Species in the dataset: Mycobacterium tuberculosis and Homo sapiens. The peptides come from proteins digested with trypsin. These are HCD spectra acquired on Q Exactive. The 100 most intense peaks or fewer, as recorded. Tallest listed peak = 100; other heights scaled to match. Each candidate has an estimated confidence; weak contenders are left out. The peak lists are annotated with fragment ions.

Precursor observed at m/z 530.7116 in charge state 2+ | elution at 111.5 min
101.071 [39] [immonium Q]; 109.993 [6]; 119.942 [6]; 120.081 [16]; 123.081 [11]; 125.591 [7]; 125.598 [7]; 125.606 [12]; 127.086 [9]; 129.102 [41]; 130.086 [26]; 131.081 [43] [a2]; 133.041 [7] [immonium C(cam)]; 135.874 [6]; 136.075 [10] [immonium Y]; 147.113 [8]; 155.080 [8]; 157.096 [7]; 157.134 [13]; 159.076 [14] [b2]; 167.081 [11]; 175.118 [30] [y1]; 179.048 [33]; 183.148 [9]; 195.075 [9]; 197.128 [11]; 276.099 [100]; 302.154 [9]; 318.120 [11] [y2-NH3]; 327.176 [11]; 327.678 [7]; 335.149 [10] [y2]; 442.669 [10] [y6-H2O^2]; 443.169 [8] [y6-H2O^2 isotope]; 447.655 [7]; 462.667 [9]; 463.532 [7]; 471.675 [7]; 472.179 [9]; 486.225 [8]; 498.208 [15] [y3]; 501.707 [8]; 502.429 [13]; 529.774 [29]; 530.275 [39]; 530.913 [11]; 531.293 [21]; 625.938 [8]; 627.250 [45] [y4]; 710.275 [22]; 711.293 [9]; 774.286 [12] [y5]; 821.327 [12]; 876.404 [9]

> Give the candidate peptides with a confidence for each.
SAQM(ox)EYC(cam)R
Confidence: very high
Other candidates: none in contention

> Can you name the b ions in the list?
b2.

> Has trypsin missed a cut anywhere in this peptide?
No, none.

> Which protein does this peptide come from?
Fibrinogen beta chain (FGB, P02675, Homo sapiens), residues 217 to 224.

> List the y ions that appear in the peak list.
y1, y2, y3, y4 and y5.